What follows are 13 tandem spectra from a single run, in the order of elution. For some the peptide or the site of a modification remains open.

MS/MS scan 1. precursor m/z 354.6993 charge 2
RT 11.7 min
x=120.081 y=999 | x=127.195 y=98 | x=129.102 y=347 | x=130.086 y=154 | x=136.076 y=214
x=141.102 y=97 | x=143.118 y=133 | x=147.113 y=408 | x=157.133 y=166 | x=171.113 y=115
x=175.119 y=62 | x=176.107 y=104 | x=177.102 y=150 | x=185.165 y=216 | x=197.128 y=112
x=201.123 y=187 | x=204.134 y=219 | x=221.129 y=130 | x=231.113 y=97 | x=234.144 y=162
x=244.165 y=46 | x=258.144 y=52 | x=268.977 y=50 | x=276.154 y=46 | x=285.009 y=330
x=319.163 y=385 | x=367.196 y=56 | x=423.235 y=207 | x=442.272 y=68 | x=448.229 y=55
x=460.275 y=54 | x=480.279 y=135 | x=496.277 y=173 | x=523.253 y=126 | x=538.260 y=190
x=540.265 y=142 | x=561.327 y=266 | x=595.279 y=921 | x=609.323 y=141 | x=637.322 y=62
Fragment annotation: -
Match: unknown

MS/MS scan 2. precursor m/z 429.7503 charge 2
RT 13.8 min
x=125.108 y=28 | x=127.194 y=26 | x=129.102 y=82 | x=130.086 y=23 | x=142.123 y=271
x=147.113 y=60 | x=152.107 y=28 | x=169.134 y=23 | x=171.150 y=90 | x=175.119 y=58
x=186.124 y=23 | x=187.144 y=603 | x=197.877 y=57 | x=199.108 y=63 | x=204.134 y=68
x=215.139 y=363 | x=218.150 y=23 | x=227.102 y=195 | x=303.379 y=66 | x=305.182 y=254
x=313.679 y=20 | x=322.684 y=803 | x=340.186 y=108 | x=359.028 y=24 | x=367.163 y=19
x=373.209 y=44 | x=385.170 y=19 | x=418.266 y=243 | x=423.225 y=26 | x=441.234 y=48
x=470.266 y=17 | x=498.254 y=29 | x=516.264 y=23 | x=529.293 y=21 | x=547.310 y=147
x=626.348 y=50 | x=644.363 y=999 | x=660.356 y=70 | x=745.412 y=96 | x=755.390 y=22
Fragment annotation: 147.113 is y1 +K, 218.150 is y2 +A, 305.182 is y3 +S, 418.266 is y4 +I, 547.310 is y5 +E, 644.363 is y6 +P, 322.684 is y6++, 215.139 is b2 +TL, 441.234 is b4 +PE, 129.102 is y1-H2O, 130.086 is y1-NH3, 529.293 is y5-H2O, 626.348 is y6-H2O, 313.679 is y6-H2O++, 423.225 is b4-H2O, 187.144 is a2, 199.108 is int(PE-CO), 227.102 is int(PE), 340.186 is int(LPE), 498.254 is int(PEISA)
Match: TLPEISAK [weak]; else TIPEISAK [weak]

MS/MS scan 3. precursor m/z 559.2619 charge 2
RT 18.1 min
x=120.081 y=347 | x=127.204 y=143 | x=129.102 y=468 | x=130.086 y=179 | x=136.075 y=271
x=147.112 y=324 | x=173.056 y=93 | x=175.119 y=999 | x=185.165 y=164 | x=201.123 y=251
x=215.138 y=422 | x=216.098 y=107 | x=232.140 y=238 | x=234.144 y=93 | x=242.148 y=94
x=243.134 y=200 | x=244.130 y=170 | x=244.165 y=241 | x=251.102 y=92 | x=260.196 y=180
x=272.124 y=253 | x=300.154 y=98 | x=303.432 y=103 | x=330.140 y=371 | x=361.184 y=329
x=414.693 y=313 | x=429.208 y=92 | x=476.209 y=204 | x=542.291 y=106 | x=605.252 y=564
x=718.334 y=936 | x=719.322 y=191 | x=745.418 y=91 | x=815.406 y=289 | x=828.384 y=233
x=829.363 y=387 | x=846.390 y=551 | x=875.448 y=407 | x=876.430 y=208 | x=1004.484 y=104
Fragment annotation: 175.119 is y1 +R, 232.140 is y2 +G, 361.184 is y3 +E, 476.209 is y4 +D, 605.252 is y5 +E, 718.334 is y6 +L, 846.390 is y7 +Q, 173.056 is b2 +DG, 272.124 is b3 +V, 828.384 is y7-H2O, 829.363 is y7-NH3, 414.693 is y7-H2O++, 244.130 is a3, 215.138 is int(LE-CO), 242.148 is int(QL), 243.134 is int(LE)
Match: DGVQLEDEGR [very strong]
Mass error: +4.0 ppm
Intensity explained: 55%
Cleavages seen: 8 of 9
Protein match: non-specific serine/threonine protein kinase (TTN, A0A2B4RST8)
Species: Stylophora pistillata

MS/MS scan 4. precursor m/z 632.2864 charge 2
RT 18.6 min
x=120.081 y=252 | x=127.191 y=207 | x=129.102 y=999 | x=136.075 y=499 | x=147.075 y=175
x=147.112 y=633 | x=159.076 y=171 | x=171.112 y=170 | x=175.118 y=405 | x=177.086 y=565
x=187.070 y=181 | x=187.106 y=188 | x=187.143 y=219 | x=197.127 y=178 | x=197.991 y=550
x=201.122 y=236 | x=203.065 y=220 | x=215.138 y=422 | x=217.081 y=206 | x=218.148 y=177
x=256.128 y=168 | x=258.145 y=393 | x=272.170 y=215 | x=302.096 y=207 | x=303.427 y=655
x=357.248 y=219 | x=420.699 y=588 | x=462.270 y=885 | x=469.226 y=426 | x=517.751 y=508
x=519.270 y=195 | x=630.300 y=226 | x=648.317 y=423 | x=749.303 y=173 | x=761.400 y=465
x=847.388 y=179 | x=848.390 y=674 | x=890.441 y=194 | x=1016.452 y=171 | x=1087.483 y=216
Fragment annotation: -
Match: unknown

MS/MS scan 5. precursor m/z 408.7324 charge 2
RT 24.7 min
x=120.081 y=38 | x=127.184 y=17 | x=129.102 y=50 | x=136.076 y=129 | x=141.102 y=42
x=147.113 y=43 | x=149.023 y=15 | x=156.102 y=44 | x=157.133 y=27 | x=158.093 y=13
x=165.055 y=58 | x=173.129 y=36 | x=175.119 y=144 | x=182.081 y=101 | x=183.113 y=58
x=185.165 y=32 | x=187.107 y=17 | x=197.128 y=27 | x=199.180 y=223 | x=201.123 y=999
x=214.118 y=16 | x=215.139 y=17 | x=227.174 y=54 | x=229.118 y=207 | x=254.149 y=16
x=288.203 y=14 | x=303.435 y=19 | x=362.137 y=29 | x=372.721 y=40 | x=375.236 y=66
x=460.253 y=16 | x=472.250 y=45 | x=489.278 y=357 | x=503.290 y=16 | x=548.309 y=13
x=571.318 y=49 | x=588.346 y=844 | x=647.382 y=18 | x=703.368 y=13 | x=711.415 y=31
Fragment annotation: -
Match: none found

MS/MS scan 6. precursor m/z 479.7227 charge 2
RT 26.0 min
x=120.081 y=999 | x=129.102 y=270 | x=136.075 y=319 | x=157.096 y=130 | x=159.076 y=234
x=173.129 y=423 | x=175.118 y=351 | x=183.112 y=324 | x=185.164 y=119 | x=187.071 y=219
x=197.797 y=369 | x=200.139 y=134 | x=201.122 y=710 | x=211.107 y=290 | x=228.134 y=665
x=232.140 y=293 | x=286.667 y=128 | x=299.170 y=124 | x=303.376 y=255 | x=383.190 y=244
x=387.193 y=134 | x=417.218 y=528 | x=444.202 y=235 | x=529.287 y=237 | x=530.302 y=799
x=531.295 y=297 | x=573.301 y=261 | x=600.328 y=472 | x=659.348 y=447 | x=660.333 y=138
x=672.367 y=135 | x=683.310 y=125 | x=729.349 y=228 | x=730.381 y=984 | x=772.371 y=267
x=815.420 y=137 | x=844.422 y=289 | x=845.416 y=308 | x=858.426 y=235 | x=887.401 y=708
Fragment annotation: -
Match: none found

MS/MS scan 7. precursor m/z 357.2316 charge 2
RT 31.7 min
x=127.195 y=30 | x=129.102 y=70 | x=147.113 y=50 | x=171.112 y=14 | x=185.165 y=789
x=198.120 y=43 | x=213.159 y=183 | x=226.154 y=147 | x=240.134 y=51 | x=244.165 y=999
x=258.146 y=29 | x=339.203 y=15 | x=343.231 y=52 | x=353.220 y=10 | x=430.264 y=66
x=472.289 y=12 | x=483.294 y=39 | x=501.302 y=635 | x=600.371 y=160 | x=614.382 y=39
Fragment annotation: -
Match: unassigned

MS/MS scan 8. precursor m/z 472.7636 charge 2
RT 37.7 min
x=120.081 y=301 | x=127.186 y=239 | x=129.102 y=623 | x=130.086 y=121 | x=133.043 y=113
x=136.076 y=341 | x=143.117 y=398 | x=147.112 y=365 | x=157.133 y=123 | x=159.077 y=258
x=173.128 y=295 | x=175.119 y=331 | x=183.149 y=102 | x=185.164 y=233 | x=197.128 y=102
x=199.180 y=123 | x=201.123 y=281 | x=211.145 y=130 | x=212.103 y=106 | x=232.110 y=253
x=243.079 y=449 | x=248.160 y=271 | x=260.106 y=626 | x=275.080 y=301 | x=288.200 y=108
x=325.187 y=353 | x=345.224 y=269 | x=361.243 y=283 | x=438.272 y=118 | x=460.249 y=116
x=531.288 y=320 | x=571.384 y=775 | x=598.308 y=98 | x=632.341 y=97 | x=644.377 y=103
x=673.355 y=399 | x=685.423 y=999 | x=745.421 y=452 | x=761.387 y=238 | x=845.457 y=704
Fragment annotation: -
Match: unknown

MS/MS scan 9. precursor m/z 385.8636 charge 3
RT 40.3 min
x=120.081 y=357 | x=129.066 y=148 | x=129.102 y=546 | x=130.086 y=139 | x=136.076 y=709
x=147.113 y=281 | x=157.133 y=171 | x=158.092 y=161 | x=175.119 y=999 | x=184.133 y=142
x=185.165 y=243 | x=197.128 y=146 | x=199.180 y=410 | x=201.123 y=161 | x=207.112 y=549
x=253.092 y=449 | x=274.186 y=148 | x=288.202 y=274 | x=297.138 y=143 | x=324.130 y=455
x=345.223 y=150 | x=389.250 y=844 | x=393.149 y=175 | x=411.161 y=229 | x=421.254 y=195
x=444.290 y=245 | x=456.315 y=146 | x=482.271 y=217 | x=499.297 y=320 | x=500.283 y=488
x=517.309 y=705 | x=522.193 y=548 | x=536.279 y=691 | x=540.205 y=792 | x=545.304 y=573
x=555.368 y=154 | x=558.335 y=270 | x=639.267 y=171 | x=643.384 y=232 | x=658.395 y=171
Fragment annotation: -
Match: none found

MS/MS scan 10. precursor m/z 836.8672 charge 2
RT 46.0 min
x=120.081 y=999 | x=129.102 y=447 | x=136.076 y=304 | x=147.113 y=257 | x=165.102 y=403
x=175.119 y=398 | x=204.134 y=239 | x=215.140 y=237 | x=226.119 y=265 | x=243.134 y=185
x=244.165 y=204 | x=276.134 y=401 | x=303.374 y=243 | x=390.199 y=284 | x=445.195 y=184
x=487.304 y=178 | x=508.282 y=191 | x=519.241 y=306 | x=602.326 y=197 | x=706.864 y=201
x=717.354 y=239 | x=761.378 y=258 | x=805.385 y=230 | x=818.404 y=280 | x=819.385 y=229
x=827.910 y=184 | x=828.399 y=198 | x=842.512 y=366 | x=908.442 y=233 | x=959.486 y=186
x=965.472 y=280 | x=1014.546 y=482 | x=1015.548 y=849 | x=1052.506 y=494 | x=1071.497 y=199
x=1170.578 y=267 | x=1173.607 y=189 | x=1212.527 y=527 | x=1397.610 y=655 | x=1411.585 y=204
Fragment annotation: -
Match: no confident match

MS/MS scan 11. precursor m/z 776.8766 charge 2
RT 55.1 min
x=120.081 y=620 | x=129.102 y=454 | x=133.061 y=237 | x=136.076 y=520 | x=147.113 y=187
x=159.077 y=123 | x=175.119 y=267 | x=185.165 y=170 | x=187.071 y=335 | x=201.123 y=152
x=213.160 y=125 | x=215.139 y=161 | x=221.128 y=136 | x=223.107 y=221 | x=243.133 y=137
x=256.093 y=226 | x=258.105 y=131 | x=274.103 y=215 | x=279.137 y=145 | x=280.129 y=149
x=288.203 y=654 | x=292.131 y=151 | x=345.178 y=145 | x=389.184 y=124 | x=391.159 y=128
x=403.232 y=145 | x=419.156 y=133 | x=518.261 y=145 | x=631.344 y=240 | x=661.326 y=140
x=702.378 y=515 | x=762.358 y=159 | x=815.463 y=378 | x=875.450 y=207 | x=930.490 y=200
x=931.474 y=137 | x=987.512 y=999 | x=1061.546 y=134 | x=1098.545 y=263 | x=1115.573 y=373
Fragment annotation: -
Match: unidentified

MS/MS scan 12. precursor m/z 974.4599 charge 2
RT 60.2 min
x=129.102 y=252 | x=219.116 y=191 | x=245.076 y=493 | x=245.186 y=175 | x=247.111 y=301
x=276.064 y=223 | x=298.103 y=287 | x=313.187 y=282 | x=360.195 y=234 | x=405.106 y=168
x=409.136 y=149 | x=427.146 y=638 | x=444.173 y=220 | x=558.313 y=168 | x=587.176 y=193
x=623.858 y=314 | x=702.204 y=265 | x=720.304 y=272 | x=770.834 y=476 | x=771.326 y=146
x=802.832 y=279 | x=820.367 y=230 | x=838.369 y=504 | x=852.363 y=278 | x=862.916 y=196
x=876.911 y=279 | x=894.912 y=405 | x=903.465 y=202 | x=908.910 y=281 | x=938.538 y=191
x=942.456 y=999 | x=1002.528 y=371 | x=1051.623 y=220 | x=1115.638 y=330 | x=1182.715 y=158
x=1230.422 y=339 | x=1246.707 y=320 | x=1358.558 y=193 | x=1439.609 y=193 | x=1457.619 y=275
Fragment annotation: -
Match: not identified

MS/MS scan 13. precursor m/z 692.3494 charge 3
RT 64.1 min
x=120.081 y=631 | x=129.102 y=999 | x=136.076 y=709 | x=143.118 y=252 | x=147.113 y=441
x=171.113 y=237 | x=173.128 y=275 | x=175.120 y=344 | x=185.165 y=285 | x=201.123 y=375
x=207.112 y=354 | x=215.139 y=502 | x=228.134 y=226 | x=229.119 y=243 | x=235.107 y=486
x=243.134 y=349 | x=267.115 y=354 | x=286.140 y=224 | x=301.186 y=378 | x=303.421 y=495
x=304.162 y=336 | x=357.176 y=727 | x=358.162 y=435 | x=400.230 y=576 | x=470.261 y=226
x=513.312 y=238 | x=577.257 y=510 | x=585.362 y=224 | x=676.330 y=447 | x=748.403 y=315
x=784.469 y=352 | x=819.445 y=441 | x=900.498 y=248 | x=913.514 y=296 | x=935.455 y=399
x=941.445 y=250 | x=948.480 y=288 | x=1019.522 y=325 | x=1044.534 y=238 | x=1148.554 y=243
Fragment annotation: 175.120 is y1 +R, 304.162 is y2 +E, 577.257 is y5 +ASD, 676.330 is y6 +V, 1044.534 is y10, 513.312 is b5, 301.186 is a3
Match: AKEALELM[Oxidation]EPGTLVASDER [strong]
Mass error: +0.5 ppm
Intensity explained: 16%
Cleavages seen: 6 of 18
Protein match: Dynein heavy chain, cytoplasmic (Dync1h1, A0A2B4SQK7)
Species: Stylophora pistillata
Likely interfering peptide: LEDLESALIPQR (2+), giving 243.134 is b2, 358.162 is b3, 400.230 is y3, 784.469 is y7, 913.514 is y8

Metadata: The biological material was derived from Stylophora pistillata. Conditions of this sample: material: whole body tissue; treatment: seawater pCO2 ~480 ppm (control); time: 62 days; medium: seawater at 28 C; method: Q Exactive HF, label-free. Digest: trypsin. Fragmented by HCD.